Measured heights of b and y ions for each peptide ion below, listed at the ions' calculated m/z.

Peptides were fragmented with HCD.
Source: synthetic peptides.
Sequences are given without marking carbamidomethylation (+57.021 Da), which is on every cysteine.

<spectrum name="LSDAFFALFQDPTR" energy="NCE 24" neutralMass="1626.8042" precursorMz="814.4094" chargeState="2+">
<mz_array>1514.727 1453.700 1427.695 1312.668 1255.599 1241.631 1140.572 1094.563 1012.514 947.495 876.457 865.445 763.373 757.867 752.361 714.351 681.324 656.838 621.319 616.305 547.785 534.256 488.246 387.187 373.219 316.150 276.167 201.123 175.119</mz_array>
<intensity_array>14 7 40 50 68 292 89 802 113 792 656 302 1000 28 365 26 253 15 27 440 17 397 450 322 375 192 16 70 39</intensity_array>
<label>"y(13)" "b(13)" "y(12)" "y(11)" "b(11)" "y(10)" "b(10)" "y(9)" "b(9)" "y(8)" "y(7)" "b(8)" "y(6)" "y(13)++" "b(7)" "y(12)++" "b(6)" "y(11)++" "y(10)++" "y(5)" "y(9)++" "b(5)" "y(4)" "b(4)" "y(3)" "b(3)" "y(2)" "b(2)" "y(1)"</label>
</spectrum>

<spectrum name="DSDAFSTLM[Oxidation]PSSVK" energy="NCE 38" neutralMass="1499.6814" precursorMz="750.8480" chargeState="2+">
<mz_array>1183.603 1112.566 965.497 878.465 777.417 664.333 536.199 517.298 420.245 389.130 333.213 318.093 246.181 203.066 147.113</mz_array>
<intensity_array>8 44 180 79 75 154 35 1000 81 246 131 825 60 229 106</intensity_array>
<label>"y(11)" "y(10)" "y(9)" "y(8)" "y(7)" "y(6)" "b(5)" "y(5)" "y(4)" "b(4)" "y(3)" "b(3)" "y(2)" "b(2)" "y(1)"</label>
</spectrum>

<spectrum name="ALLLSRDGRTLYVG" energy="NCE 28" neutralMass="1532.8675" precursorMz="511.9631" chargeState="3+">
<mz_array>880.452 769.457 765.425 731.922 729.925 680.391 675.380 618.838 598.859 562.296 542.317 518.780 491.793 411.297 338.171 298.213 185.128 175.108</mz_array>
<intensity_array>3 5 6 54 111 688 1000 259 118 63 3 4 2 3 2 23 115 44</intensity_array>
<label>"y(8)" "b(7)" "y(7)" "y(13)++" "b(13)++" "b(12)++" "y(12)++" "y(11)++" "b(11)++" "y(10)++" "b(10)++" "y(9)++" "b(9)++" "b(4)" "y(3)" "b(3)" "b(2)" "y(2)"</label>
</spectrum>

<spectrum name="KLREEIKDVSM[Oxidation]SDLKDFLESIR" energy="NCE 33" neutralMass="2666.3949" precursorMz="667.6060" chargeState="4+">
<mz_array>1007.552 949.980 885.933 879.457 830.932 828.419 778.885 774.390 769.457 764.430 735.369 684.354 671.350 661.851 656.373 635.331 617.362 599.843 560.822 556.327 506.793 504.280 504.278 449.279 385.232 375.235 288.203 242.186 175.119</mz_array>
<intensity_array>139 98 367 1000 224 98 276 460 340 513 139 115 91 83 442 236 555 90 323 264 292 810 810 199 53 334 180 114 521</intensity_array>
<label>"y(8)" "y(16)++" "y(15)++" "y(7)" "b(14)++" "y(14)++" "y(13)++" "b(13)++" "b(6)" "y(6)" "y(12)++" "b(17)+++" "y(17)+++" "y(11)++" "b(5)" "b(16)+++" "y(5)" "b(10)++" "y(9)++" "b(9)++" "b(8)++" "y(8)++" "y(4)" "b(7)++" "b(6)++" "y(3)" "y(2)" "b(2)" "y(1)"</label>
</spectrum>

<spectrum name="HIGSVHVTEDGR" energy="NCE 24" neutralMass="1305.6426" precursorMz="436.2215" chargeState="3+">
<mz_array>1056.507 813.385 730.399 676.326 631.331 585.299 577.258 566.773 538.262 528.757 500.246 494.272 480.749 476.210 456.730 416.227 407.196 395.204 365.703 347.167 338.667 316.169 308.172 289.132 251.150 232.140 175.119</mz_array>
<intensity_array>4 44 11 463 177 297 868 8 201 518 23 333 18 132 22 76 187 25 200 59 19 1000 9 10 222 395 16</intensity_array>
<label>"y(10)" "y(7)" "b(7)" "y(6)" "b(6)" "y(11)++" "y(5)" "b(11)++" "b(10)++" "y(10)++" "y(9)++" "b(5)" "b(9)++" "y(4)" "y(8)++" "b(8)++" "y(7)++" "b(4)" "b(7)++" "y(3)" "y(6)++" "b(6)++" "b(3)" "y(5)++" "b(2)" "y(2)" "y(1)"</label>
</spectrum>

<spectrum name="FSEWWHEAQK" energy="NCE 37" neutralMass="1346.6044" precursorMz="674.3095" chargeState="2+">
<mz_array>1200.543 1113.511 1073.448 1002.410 984.469 873.368 798.389 736.309 612.310 600.775 557.259 550.230 492.738 475.251 399.698 364.150 346.208 306.659 275.171 235.108 147.113</mz_array>
<intensity_array>90 80 50 65 238 61 576 36 1000 49 27 100 72 545 42 194 426 25 114 369 389</intensity_array>
<label>"y(9)" "y(8)" "b(8)" "b(7)" "y(7)" "b(6)" "y(6)" "b(5)" "y(5)" "y(9)++" "y(8)++" "b(4)" "y(7)++" "y(4)" "y(6)++" "b(3)" "y(3)" "y(5)++" "y(2)" "b(2)" "y(1)"</label>
</spectrum>

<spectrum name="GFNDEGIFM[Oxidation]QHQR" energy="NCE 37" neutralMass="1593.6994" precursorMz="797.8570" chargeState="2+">
<mz_array>1276.574 1161.547 1032.504 975.483 862.399 715.330 568.295 563.210 516.756 440.236 434.167 431.703 319.140 303.178 205.097 175.119</mz_array>
<intensity_array>120 171 471 168 849 395 825 33 62 926 243 220 228 1000 813 738</intensity_array>
<label>"y(10)" "y(9)" "y(8)" "y(7)" "y(6)" "y(5)" "y(4)" "b(5)" "y(8)++" "y(3)" "b(4)" "y(6)++" "b(3)" "y(2)" "b(2)" "y(1)"</label>
</spectrum>

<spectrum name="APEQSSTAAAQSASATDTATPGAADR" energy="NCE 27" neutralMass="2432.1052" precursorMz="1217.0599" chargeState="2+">
<mz_array>1920.889 1847.825 1833.857 1732.810 1661.773 1590.735 1519.698 1391.640 1358.618 1304.608 1233.571 1200.549 1181.541 1146.539 1129.512 1075.501 1068.494 1042.480 974.454 914.421 859.427 843.384 772.347 758.379 701.310 687.342 586.294 513.230 426.198 361.183 175.119</mz_array>
<intensity_array>86 200 106 128 383 347 338 482 121 240 349 89 127 124 79 187 126 169 125 190 266 292 169 89 149 274 1000 75 116 125 40</intensity_array>
<label>"y(21)" "b(20)" "y(20)" "y(19)" "y(18)" "y(17)" "y(16)" "y(15)" "b(15)" "y(14)" "y(13)" "b(13)" "y(25)++" "y(12)" "b(12)" "y(11)" "y(23)++" "b(11)" "y(10)" "b(10)" "y(9)" "b(9)" "b(8)" "y(8)" "b(7)" "y(7)" "y(6)" "b(5)" "b(4)" "y(3)" "y(1)"</label>
</spectrum>

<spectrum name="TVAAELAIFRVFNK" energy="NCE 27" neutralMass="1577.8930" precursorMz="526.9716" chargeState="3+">
<mz_array>1107.667 994.583 923.546 810.462 739.430 689.896 663.394 654.377 618.859 554.337 507.293 497.795 462.277 408.224 272.160 261.156 254.150 201.123 147.113</mz_array>
<intensity_array>11 55 42 46 32 1000 10 157 78 56 6 15 7 13 26 26 3 184 20</intensity_array>
<label>"y(9)" "y(8)" "y(7)" "y(6)" "y(13)++" "y(12)++" "y(5)" "y(11)++" "y(10)++" "y(9)++" "y(4)" "y(8)++" "y(7)++" "y(3)" "b(3)" "y(2)" "y(4)++" "b(2)" "y(1)"</label>
</spectrum>

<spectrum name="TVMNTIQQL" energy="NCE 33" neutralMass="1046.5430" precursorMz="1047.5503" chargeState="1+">
<mz_array>660.339 547.254 446.207 388.219 332.164 260.160 201.123 132.102</mz_array>
<intensity_array>196 740 397 294 299 321 1000 153</intensity_array>
<label>"b(6)" "b(5)" "b(4)" "y(3)" "b(3)" "y(2)" "b(2)" "y(1)"</label>
</spectrum>

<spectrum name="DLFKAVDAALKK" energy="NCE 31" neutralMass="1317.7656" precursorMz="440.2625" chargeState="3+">
<mz_array>943.594 931.488 860.451 815.499 789.414 744.461 674.387 645.393 602.377 586.837 575.319 545.835 530.366 504.282 472.300 459.329 430.729 408.253 395.211 388.292 376.187 372.734 337.697 323.200 288.163 275.208 265.687 230.168 229.118 194.650 147.113</mz_array>
<intensity_array>29 16 51 641 218 180 108 448 44 6 298 1000 420 75 582 603 12 86 28 525 102 37 30 176 12 461 534 203 535 48 299</intensity_array>
<label>"y(9)" "b(9)" "b(8)" "y(8)" "b(7)" "y(7)" "b(6)" "y(6)" "y(11)++" "b(11)++" "b(5)" "y(10)++" "y(5)" "b(4)" "y(9)++" "y(4)" "b(8)++" "y(8)++" "b(7)++" "y(3)" "b(3)" "y(7)++" "b(6)++" "y(6)++" "b(5)++" "y(2)" "y(5)++" "y(4)++" "b(2)" "y(3)++" "y(1)"</label>
</spectrum>